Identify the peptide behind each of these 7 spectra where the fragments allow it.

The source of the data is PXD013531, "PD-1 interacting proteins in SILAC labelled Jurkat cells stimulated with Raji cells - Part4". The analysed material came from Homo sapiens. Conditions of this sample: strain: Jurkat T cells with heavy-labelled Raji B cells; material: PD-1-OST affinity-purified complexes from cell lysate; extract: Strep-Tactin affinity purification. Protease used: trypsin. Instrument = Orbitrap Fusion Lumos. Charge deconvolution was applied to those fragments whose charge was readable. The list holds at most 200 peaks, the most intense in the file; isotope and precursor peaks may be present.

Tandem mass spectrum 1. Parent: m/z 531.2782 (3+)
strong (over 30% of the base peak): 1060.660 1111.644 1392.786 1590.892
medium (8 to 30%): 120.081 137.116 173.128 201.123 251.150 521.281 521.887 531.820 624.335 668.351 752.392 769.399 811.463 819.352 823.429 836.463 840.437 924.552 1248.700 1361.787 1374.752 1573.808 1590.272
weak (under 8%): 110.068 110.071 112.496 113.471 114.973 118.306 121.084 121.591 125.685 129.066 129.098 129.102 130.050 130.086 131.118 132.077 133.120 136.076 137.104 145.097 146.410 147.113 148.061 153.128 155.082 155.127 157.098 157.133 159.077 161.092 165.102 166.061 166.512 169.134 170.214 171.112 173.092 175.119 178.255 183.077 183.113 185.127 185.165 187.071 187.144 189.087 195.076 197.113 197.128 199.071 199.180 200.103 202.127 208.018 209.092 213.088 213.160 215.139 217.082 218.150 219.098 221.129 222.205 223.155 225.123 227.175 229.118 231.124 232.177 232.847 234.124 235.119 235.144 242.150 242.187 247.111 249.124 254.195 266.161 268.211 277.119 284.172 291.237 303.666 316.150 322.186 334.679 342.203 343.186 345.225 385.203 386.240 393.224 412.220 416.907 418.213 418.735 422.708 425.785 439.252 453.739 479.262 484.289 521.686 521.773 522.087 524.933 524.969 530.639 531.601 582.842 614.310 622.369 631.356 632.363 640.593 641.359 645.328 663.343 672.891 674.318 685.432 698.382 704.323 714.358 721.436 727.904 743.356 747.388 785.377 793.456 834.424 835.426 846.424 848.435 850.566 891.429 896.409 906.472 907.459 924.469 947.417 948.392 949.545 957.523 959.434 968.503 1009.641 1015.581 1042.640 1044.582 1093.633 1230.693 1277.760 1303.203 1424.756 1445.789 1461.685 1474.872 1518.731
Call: GR[+10.0083]LESAQATFQAHR[+10.0083] (confidence 99%)
Annotated peaks: y1 185.13; y2 322.19; y3 393.22; y3++ 197.11; y4 521.28; y5 668.35; y5++ 334.68; y6 769.40; y6++ 385.20; y7 840.44; y8 968.50; b6 624.34; b7 752.39; b8 823.43; b8++ 412.22; b9 924.47; b4-NH3++ 225.12; b6-H2O++ 303.67; b9-H2O 906.47; b9-NH3 907.46; b9-H2O++ 453.74; H immonium 110.07; F immonium 120.08; F immonium isotope 121.08

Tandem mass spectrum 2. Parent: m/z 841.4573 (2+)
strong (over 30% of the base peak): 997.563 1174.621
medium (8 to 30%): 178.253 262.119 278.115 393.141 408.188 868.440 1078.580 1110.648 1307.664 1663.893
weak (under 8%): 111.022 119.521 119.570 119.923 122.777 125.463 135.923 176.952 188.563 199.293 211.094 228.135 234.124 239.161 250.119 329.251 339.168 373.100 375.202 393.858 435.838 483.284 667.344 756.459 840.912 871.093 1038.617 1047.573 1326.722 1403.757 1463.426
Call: QVQSEIPGSPIFLMK[+8.0142] (confidence 90%)
Annotated peaks: y6 756.46; y9 997.56; y10 1110.65; y12 1326.72; b2 228.14; b3-NH3 339.17; b6-H2O 667.34

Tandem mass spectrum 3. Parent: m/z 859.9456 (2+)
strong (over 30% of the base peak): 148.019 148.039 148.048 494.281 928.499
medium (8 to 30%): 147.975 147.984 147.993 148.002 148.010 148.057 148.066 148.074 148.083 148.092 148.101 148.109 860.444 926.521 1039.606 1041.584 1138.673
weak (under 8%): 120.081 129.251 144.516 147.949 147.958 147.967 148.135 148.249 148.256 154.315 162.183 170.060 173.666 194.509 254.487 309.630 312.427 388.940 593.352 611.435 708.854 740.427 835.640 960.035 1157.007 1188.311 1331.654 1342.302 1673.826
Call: SDQSYVISFVVPNQK[+8.0142] (confidence 90%)
Annotated peaks: y4 494.28; y5 593.35; y8 926.52; y9 1039.61; y10 1138.67; F immonium 120.08

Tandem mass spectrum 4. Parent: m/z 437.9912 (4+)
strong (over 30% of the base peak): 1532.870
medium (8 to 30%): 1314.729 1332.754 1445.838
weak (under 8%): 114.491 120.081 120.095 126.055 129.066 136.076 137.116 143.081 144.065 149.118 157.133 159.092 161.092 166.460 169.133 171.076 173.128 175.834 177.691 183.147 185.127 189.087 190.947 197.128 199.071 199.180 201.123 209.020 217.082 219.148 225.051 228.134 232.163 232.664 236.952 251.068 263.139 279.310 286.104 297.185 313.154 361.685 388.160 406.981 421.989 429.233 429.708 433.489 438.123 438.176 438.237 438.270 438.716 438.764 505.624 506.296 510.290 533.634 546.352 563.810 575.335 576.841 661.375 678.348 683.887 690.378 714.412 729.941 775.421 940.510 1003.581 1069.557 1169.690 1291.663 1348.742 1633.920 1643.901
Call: DTSLYR[+10.0083]PALEELR[+10.0083]R[+10.0083] (confidence 99%)
Annotated peaks: y1 185.13; y3++ 232.66; y4++ 297.19; y8 1003.58; y9 1169.69; y10 1332.75; y11 1445.84; y12 1532.87; y13 1633.92; b2 217.08; y9-NH3++ 576.84; y11-H2O++ 714.41; b2-H2O 199.07; b3-H2O 286.10; a2 189.09; precursor-H2O++++ 433.49; internal SL-CO 173.13; internal SL 201.12; Y immonium 136.08

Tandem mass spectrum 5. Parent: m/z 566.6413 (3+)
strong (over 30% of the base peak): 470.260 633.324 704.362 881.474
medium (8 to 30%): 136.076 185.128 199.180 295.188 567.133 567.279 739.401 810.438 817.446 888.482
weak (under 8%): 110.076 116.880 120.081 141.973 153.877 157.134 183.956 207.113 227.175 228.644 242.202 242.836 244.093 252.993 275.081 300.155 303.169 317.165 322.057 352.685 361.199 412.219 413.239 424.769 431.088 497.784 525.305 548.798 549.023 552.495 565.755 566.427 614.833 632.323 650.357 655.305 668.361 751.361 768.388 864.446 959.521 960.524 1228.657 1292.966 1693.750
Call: IINEPTAAAIAYGLDR[+10.0083] (confidence 99%)
Annotated peaks: y1 185.13; y2 300.16; y3 413.24; y5 633.32; y5++ 317.17; y6 704.36; y6++ 352.69; y7 817.45; y8 888.48; y9 959.52; y12++ 614.83; b2 227.18; b4 470.26; b6 668.36; b7 739.40; b8 810.44; b9 881.47; b12 1228.66; b6-H2O 650.36; b9-NH3 864.45; a2 199.18; internal NE 244.09; internal PTAAA 412.22; internal PTAAAI 525.31; Y immonium 136.08; y9 isotope 960.52

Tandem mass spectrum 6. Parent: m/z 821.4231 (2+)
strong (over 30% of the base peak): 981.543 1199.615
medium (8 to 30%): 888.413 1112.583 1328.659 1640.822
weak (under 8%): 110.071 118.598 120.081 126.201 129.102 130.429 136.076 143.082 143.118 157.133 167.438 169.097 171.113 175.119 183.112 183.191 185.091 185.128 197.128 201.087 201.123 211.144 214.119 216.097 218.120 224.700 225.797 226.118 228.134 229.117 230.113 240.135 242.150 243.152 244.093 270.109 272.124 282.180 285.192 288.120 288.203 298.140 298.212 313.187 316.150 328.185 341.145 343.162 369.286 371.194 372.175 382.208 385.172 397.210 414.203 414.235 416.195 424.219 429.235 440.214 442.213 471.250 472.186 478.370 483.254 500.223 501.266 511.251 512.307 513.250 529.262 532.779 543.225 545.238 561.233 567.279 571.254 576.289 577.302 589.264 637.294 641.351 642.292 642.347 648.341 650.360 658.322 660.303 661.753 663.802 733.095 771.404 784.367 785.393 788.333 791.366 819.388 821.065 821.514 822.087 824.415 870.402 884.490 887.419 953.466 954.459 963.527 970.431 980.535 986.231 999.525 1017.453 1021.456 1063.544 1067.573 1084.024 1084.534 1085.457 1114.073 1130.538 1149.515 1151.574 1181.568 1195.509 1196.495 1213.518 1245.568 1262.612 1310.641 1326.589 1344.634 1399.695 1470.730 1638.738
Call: AILVDLEPGTM[+15.9949]DSVR[+10.0083] (confidence 75%); or AILVDLEP[+15.9949]GTMDSVR[+10.0083] (confidence 10%)
Annotated peaks (top candidate): y7 791.37; y8 888.41; y9 1017.45; y10 1130.54; y11 1245.57; y12 1344.63; b2 185.13; b3 298.21; b5 512.31; y8-CH4SO 824.42; y8-H2O 870.40; y9-CH4SO 953.47; y9-H2O++ 500.22; y11-CH4SO 1181.57; a2 157.13

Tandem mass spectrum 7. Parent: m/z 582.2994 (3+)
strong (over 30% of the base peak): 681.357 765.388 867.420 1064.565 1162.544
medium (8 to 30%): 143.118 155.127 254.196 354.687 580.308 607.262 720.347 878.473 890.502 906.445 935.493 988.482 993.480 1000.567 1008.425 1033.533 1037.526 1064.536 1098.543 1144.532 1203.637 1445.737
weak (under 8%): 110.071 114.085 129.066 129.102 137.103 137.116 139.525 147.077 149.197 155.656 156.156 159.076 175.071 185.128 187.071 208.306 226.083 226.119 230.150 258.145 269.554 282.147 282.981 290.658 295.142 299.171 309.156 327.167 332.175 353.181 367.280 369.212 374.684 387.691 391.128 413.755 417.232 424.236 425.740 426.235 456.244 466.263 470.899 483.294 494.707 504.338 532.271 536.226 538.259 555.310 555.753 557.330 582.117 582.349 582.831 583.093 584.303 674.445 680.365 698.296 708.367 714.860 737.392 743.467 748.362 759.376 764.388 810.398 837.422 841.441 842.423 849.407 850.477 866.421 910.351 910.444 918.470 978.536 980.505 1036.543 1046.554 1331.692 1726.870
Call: R[+10.0083]ADLNQGIGEPQSPSR[+10.0083] (confidence 99%)
Annotated peaks: y1 185.13; y3 369.21; y4 456.24; y5 584.30; y6 681.36; y7 810.40; y8 867.42; y9 980.51; y10 1037.53; b3 353.18; b4 466.26; b5 580.31; b5++ 290.66; b6 708.37; b6++ 354.69; b7 765.39; b8 878.47; b9 935.49; b10 1064.54; y6-H2O++ 332.18; y8-H2O 849.41; b5-NH3++ 282.15; b7-NH3 748.36; b7-NH3++ 374.68; b9-NH3 918.47; a6 680.37; a7 737.39; a8 850.48; a10 1036.54; internal AD-CO 159.08; internal AD 187.07; internal PQ 226.12; internal QGI 299.17